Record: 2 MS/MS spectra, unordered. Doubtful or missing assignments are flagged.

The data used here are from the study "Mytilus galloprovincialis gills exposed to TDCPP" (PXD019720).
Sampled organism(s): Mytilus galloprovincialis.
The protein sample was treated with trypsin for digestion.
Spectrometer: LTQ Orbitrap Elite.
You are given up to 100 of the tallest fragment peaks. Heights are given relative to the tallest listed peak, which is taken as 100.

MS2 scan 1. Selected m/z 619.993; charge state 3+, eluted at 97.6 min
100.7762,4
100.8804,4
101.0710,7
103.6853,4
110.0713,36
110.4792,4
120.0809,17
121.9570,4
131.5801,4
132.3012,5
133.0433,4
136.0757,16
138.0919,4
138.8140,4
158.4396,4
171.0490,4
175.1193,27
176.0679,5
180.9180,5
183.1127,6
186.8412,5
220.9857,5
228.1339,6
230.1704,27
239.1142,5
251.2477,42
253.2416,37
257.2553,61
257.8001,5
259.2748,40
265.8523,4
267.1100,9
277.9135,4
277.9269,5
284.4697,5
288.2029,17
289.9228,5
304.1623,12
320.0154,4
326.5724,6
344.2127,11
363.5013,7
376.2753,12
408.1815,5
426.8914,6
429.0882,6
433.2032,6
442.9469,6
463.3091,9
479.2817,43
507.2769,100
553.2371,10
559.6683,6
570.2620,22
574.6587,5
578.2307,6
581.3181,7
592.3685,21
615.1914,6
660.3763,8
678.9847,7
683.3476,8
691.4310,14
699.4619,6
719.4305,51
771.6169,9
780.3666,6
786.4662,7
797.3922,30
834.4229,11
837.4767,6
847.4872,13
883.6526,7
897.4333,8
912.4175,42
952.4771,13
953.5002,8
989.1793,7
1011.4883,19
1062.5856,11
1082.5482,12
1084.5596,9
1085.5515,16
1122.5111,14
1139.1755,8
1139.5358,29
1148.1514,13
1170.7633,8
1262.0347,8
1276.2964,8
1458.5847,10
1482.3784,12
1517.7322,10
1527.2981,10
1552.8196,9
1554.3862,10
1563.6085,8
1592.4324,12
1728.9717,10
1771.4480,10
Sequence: (tmt)-GGYLVQVDNLHEER (confidence 75%)
Peak assignments: {"y1": 175.1193, "y2": 304.1623, "y3": 433.2032, "y4": 570.2620, "y5": 683.3476, "y6": 797.3922, "y7": 912.4175, "y8": 1011.4883, "y9": 1139.5358, "b2": 344.2127, "b3": 507.2769, "b5": 719.4305, "b6": 847.4872, "y4-NH3": 553.2371, "y6-NH3": 780.3666, "y9-NH3": 1122.5111, "a3": 479.2817, "a5": 691.4310, "imm(Q)": 101.0710, "imm(H)": 110.0713, "imm(Y)": 136.0757, "tag ion": 230.1704}

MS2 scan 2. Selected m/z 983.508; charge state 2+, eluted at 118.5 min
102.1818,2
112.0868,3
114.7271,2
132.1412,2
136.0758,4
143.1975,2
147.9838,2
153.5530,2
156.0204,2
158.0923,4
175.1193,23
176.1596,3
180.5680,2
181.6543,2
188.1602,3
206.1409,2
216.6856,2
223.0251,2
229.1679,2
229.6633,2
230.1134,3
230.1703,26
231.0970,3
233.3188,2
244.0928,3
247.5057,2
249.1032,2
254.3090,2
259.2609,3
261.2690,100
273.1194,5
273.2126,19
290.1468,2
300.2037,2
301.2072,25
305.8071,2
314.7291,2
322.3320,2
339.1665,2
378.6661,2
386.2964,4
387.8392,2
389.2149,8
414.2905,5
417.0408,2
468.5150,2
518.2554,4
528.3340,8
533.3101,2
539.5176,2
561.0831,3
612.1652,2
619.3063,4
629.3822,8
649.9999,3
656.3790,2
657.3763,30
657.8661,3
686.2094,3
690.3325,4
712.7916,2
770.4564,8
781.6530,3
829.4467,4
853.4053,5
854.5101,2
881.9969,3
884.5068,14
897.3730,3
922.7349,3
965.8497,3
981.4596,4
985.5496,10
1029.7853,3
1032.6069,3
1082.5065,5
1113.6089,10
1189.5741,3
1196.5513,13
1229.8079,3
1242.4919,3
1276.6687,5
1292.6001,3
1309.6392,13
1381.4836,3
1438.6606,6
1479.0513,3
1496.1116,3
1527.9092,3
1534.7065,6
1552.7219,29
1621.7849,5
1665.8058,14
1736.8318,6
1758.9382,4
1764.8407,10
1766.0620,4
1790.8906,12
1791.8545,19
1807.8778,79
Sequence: (tmt)-AINELNTQYATEVDR (confidence 75%)
Peak assignments: {"y1": 175.1193, "y2": 290.1468, "y3": 389.2149, "y4": 518.2554, "y5": 619.3063, "y6": 690.3325, "y7": 853.4053, "y8": 981.4596, "y9": 1082.5065, "y10": 1196.5513, "y11": 1309.6392, "y13": 1552.7219, "y14": 1665.8058, "b1": 301.2072, "b2": 414.2905, "b3": 528.3340, "b4": 657.3763, "b5": 770.4564, "b6": 884.5068, "b7": 985.5496, "b8": 1113.6089, "b9": 1276.6687, "y1-NH3": 158.0923, "y2-NH3": 273.1194, "y11-NH3": 1292.6001, "y13-H2O": 1534.7065, "a1": 273.2126, "a2": 386.2964, "a4": 629.3822, "int TQ": 230.1134, "int TE": 231.0970, "int NE": 244.0928, "imm(R-NH3)": 112.0868, "imm(Y)": 136.0758, "tag ion": 230.1703}